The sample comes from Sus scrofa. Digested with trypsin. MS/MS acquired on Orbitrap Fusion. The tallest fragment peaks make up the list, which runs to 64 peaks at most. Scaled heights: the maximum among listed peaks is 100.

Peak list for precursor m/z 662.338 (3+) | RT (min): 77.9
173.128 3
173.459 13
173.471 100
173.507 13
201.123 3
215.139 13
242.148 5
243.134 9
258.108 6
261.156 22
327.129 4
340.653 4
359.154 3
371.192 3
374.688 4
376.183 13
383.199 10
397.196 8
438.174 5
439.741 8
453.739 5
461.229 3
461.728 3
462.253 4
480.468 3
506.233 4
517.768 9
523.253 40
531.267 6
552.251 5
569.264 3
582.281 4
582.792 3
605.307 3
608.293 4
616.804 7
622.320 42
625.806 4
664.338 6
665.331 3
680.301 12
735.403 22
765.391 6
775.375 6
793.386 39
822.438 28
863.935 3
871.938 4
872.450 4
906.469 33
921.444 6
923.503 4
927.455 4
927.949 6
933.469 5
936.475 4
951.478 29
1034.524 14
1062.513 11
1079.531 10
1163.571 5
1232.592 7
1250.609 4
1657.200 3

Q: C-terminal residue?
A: Lysine, symbol K.

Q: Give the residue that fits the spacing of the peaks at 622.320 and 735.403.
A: Difference 113.083, in line with leucine or isoleucine (L/I) (residue mass 113.084).

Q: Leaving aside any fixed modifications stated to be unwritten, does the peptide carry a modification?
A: No modification to report.

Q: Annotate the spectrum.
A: 261.16 is y2 +NK; 376.18 is y3 +D; 523.25 is y4 +F; 622.32 is y5 +V; 735.40 is y6 +L; 822.44 is y7 +S; 951.48 is y8 +E; 1079.53 is y9 +Q; 871.94 is y15 2+; 243.13 is b2 +LE; 680.30 is b6; 340.65 is b6 2+; 793.39 is b7 +L; 397.20 is b7 2+; 906.47 is b8 +L; 453.74 is b8 2+; 1034.52 is b9 +Q; 517.77 is b9 2+; 1163.57 is b10 +E; 1250.61 is b11 +S; 625.81 is b11 2+; 359.15 is y3-NH3; 933.47 is y8-H2O; 1062.51 is y9-NH3; 531.27 is y9-H2O 2+; 927.46 is y16-H2O 2+; 927.95 is y16-NH3 2+; 775.38 is b7-H2O; 1232.59 is b11-H2O; 616.80 is b11-H2O 2+; 215.14 is a2; 765.39 is a7; 173.13 is internal SL-CO; 201.12 is internal SL; 242.15 is internal QL; 258.11 is internal QE; 371.19 is internal LQE; 438.17 is internal GDHQ

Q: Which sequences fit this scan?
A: LEGDHQLLQESLVFDNK
How sure: 0.99

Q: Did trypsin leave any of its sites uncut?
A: No, none.

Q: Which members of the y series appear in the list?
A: y2, y3, y4, y5, y6, y7, y8, y9 and y15.

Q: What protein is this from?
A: Actinin alpha 3 (ACTN3, A0A5G2QU26), residues 705 to 721 (not unique: other genes encoding it, 13).